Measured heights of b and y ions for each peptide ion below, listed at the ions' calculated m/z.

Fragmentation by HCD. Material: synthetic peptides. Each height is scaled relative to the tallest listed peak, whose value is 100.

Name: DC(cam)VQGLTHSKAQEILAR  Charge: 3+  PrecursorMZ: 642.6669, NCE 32
175.119 23 y(1)
246.156 6 y(2)
276.065 100 b(2)
359.240 8 y(3)
375.133 16 b(3)
464.782 3 y(8)++
472.324 11 y(4)
503.192 2 b(4)
508.298 7 y(9)++
560.213 4 b(5)
576.828 24 y(10)++
601.367 10 y(5)
627.352 28 y(11)++
683.894 11 y(12)++
712.404 90 y(13)++
729.425 12 y(6)
776.434 41 y(14)++
800.462 25 y(7)
825.968 59 y(15)++
928.557 11 y(8)
1015.589 18 y(9)
1152.648 6 y(10)
1253.696 3 y(11)

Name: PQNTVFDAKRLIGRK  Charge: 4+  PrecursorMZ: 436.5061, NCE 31
147.113 18 y(1)
226.119 12 b(2)
314.550 15 y(8)+++
340.162 10 b(3)
352.893 3 y(9)+++
360.235 2 y(3)
371.756 3 y(6)++
401.916 10 y(10)+++
435.803 5 y(7)++
441.209 40 b(4)
471.322 26 y(8)++
506.635 1 y(13)+++
528.835 44 y(9)++
540.278 5 b(5)
549.321 2 y(14)+++
602.370 100 y(10)++
651.904 6 y(11)++
702.428 4 y(12)++
759.449 2 y(13)++

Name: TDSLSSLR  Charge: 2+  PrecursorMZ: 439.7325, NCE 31
175.119 13 y(1)
217.082 46 b(2)
288.203 4 y(2)
304.114 12 b(3)
375.235 12 y(3)
389.209 1 y(7)++
462.267 76 y(4)
575.351 28 y(5)
662.383 100 y(6)
777.410 24 y(7)

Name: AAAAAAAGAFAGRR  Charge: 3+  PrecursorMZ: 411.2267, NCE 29
143.081 40 b(2)
175.119 11 y(1)
214.119 24 b(3)
285.156 9 b(4)
356.193 3 b(5)
367.706 6 y(7)++
403.225 16 y(8)++
438.744 31 y(9)++
459.279 2 y(4)
474.262 65 y(10)++
509.781 63 y(11)++
545.299 100 y(12)++
580.818 16 y(13)++
606.347 2 y(5)
734.406 2 y(7)
805.443 1 y(8)

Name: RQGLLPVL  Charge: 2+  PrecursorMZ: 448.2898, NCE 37
132.102 13 y(1)
228.140 1 b(4)++
231.170 2 y(2)
328.223 5 y(3)
342.188 5 b(3)
455.272 31 b(4)
568.357 100 b(5)
665.409 3 b(6)
764.478 5 b(7)

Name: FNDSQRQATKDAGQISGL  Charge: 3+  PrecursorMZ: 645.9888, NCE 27
132.102 74 y(1)
189.123 100 y(2)
262.119 22 b(2)
276.155 66 y(3)
377.146 11 b(3)
389.239 7 y(4)
464.178 3 b(4)
474.220 5 b(8)++
524.744 2 b(9)++
588.791 2 b(10)++
592.236 2 b(5)
645.357 36 y(7)
681.823 10 b(12)++
710.334 12 b(13)++
748.337 13 b(6)
760.384 5 y(8)
774.363 92 b(14)++
780.410 5 y(15)++
830.906 47 b(15)++
837.924 18 y(16)++
874.422 29 b(16)++
876.396 11 b(7)
894.945 13 y(17)++
902.932 22 b(17)++
947.433 25 b(8)
1048.481 27 b(9)
1176.576 4 b(10)
1291.603 5 b(11)